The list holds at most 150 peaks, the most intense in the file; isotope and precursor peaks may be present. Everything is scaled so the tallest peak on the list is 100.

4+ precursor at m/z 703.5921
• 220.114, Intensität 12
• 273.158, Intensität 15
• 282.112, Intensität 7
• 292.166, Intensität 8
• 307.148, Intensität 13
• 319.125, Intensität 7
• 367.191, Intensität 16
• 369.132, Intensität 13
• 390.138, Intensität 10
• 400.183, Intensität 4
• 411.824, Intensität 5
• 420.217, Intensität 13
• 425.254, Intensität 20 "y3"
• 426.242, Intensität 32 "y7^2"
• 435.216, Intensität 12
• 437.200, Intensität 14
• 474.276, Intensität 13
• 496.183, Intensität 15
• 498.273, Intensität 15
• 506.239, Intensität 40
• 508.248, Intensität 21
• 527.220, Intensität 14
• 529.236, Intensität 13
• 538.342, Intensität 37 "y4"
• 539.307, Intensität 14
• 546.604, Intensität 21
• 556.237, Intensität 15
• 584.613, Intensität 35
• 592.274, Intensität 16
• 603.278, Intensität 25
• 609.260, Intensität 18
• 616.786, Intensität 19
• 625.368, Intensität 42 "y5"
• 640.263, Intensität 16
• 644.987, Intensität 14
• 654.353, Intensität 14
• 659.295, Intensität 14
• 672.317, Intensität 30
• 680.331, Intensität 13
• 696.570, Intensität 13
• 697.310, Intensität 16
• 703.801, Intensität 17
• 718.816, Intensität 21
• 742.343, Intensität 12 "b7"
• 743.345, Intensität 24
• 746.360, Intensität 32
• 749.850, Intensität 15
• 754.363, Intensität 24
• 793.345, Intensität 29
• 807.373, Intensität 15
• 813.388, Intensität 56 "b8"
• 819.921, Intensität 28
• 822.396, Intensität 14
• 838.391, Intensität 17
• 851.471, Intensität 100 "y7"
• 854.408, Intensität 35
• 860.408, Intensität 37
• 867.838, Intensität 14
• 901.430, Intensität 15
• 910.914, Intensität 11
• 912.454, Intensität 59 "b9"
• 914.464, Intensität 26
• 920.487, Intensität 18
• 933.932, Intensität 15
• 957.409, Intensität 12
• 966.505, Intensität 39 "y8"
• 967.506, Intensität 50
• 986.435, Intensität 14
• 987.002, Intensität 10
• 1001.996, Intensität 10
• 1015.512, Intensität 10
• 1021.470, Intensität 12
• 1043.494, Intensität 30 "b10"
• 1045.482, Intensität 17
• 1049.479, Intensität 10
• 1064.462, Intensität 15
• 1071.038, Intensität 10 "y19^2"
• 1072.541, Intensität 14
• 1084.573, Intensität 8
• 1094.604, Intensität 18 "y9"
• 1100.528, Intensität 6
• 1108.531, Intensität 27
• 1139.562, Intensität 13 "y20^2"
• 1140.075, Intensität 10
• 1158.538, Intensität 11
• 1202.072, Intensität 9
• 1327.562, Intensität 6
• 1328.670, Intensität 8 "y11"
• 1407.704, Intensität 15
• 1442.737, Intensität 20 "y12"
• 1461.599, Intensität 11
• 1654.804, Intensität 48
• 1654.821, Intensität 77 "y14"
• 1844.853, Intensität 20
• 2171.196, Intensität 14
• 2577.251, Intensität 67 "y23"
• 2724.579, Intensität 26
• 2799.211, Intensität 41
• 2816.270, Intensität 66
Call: AYAEVHAAVMNPDNAYKDPESILHR
Estimated probability: 99%
Modifications: none | Formula: C123H187N35O39S | Calculated mass: 2810.3446 Da | Cleavages seen: 16 of 24 | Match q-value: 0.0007 | Protein's organism: Mus musculus

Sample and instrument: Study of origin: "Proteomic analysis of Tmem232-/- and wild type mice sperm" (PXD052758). Organism(s): Mus musculus. Digestion: trypsin. Recorded on timsTOF Pro. The software merged each recognised isotope cluster into one peak at charge 1.